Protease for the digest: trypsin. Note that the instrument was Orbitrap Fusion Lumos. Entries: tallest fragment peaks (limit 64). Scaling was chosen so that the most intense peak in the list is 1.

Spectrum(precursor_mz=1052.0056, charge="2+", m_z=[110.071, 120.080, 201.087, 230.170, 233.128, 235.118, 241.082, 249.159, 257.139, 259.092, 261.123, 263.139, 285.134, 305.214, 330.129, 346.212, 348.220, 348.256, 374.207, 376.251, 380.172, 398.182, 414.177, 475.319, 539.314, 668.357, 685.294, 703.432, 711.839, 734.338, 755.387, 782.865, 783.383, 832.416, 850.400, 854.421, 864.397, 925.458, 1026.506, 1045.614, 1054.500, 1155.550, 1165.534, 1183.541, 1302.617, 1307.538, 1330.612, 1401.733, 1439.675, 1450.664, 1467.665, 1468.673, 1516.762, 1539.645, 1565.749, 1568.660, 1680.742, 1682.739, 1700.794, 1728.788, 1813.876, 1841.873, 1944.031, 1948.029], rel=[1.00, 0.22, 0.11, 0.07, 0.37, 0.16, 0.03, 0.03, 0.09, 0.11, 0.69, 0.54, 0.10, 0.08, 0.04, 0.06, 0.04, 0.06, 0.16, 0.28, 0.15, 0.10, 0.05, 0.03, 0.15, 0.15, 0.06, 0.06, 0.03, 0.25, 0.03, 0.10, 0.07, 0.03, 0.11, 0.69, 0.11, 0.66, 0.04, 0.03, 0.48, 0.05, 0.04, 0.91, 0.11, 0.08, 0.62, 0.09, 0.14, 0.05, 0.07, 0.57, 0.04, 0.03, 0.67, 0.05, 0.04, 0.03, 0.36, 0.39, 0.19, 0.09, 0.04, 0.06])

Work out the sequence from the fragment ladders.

Charge 2+ and m/z 1052.0056 put the neutral mass of the precursor at 2101.997 Da.

The b ladder begins at 1.007 (a proton) and is read from the N-terminus:
b1 376.251: +375.244 = A with the terminal +304.21
b2 539.314: +163.063 = Y
b3 668.357: +129.043 = E
b4 783.383: +115.026 = D
b5 854.421: +71.038 = A
b6 925.458: +71.037 = A
b7 1054.500: +129.042 = E
b8 1183.541: +129.041 = E
b9 1330.612: +147.071 = F
b10 1467.665: +137.053 = H
From the last b ion to the whole peptide (MH+ - H2O): 617.33 = an open gap

So far the sequence reads (tmtpro)-AYEDAAEEFH[617.33 Da], with masses in place of the unread parts.

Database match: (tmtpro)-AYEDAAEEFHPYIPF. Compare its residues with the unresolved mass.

PYIPF weighs 617.321, for the gap of 617.33.
The peptide's calculated mass is 2101.996 Da.

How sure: near certain
Fragment assignments: imm(H) (110.071); b8+ (1183.541); b5+ (854.421); internal-PY (261.123); b6+ (925.458); b9+ (1330.612); y2+ (263.139); b7+ (1054.500); internal-PY-CO (233.128); b1+ (376.251); b10++ (734.338); imm(F) (120.080); internal-HP (235.118); internal-PYI (374.207); b2+ (539.314); b3+ (668.357); a10+ (1439.675); b12++ (864.397); internal-EE (259.092); y11-H2O+ (1302.617); internal-AE (201.087); internal-FH (285.134); internal-HPY (398.182); b11++ (782.865); internal-FH-CO (257.139); intact tag (305.214); b4+ (783.383); b10+ (1467.665); a1+ (348.256); a8+ (1155.550); internal-EFH (414.177); a7+ (1026.506); b8-H2O+ (1165.534); internal-AEE (330.129); a4+ (755.387); internal-EE-H2O (241.082)